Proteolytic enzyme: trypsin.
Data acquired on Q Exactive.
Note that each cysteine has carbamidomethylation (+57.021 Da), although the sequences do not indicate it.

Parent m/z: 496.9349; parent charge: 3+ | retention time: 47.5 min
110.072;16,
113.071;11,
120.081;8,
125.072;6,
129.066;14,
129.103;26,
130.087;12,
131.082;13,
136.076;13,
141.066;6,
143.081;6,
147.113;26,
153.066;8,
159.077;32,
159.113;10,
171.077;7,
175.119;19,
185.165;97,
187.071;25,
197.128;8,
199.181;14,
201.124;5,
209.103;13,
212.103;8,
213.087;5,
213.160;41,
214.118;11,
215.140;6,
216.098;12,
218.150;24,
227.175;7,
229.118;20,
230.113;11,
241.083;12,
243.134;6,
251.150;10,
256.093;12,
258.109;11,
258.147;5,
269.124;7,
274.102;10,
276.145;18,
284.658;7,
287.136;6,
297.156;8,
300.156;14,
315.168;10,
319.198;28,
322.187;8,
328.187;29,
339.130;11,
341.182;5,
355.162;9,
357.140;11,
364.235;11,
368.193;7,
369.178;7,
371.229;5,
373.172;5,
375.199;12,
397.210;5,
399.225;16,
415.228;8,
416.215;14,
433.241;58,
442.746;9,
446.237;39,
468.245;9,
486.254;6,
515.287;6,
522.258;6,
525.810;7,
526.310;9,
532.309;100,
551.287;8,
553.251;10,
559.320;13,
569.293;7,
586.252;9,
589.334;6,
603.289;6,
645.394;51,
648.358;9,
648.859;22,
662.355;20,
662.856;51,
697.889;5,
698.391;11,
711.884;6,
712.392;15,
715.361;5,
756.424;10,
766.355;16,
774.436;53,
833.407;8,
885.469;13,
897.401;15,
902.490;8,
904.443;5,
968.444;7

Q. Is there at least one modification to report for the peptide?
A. No modification to report.

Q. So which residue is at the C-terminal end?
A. Lysine, written K.

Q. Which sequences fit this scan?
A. VLDASTQEIVNTAK
Confidence: 0.99
Competing matches: none found

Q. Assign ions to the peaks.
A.
y1-18 129.10
y1-17 130.09
internal AS-28 131.08
internal AS-18 141.07
y1 147.11
internal AS 159.08
a2 185.17
internal DA 187.07
y2-17 201.12
internal TQ-18 212.10
b2 213.16
internal VN 214.12
internal EI-28 215.14
internal NT 216.10
y2 218.15
internal LD 229.12
internal TQ 230.11
internal EI 243.13
internal DAS-18 256.09
internal QE 258.11
y5-17^2+ 258.15
internal NTA-18 269.12
internal DAS 274.10
internal NTA 287.14
internal VNT-18 297.16
internal LDA 300.16
internal VNT 315.17
y3 319.20
b3 328.19
a4 371.23
b4 399.23
y4-18 415.23
y4-17 416.22
y4 433.24
y8-18^2+ 442.75
b5-18 468.25
b5 486.25
y5-17 515.29
y5 532.31
b6-18 569.29
y6 645.39
b7 715.36
y7-18 756.42
y7 774.44
y8-17 885.47
y8 902.49